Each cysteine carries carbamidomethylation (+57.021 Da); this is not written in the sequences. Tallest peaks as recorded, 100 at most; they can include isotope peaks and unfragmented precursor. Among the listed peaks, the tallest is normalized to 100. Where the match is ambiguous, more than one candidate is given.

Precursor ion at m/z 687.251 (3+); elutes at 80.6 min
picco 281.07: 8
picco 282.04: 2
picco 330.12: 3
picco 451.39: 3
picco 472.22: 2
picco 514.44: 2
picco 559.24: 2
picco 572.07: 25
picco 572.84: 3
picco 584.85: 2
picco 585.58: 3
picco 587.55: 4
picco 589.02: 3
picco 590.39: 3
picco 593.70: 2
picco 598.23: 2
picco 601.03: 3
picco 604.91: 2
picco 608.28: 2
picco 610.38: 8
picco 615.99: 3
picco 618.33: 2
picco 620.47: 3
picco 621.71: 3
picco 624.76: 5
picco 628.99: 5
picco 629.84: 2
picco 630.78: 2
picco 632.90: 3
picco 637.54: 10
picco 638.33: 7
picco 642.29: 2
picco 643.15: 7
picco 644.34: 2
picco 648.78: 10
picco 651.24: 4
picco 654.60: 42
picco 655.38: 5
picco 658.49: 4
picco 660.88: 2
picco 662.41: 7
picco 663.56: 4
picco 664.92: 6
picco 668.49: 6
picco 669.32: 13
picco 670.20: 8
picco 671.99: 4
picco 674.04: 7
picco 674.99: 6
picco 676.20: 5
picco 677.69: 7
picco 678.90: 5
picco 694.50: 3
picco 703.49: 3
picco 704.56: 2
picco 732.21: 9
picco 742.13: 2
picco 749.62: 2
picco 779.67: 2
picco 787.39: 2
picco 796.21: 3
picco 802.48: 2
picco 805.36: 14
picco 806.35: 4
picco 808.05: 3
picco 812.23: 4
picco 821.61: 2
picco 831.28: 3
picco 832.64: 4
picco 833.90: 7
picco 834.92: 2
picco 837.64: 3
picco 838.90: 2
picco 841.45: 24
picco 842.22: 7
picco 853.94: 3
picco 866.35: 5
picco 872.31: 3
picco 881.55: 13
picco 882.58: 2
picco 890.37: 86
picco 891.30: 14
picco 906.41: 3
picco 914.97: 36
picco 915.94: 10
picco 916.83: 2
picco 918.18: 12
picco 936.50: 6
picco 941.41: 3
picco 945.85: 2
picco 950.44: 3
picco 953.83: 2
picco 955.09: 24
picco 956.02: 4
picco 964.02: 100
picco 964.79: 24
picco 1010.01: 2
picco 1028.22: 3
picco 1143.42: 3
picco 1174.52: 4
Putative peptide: KEES(ph)EESEDDM(ox)GFGLFD
Conf.: favoured
Close rivals: KEESEES(ph)EDDM(ox)GFGLFD (outside chance)
Protein match: Large ribosomal subunit protein P1 (Rplp1, P47955) | Protein positions: 98-114 | Observed mass: 2058.731 Da
Ion assignments (top candidate): y_2 281.07 | b_9++ 572.07 | y_5 598.23 | p-H3PO4+++ 654.60 | b_12++ 732.21 | y_7 802.48 | b_13++ 805.36 | b_6 812.23 | b_15-H3PO4++ 841.45 | b_15-H2O++ 881.55 | b_15++ 890.37 | b_16-H3PO4++ 914.97 | b_16-H2O++ 955.09 | b_16++ 964.02

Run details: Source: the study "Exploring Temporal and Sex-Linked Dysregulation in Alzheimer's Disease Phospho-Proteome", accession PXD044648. The sample is from Mus musculus. The digestion used trypsin. For these measurements the instrument was LTQ Orbitrap Elite and fragmentation was done by CID. Fragment tolerance: 0.5 m/z.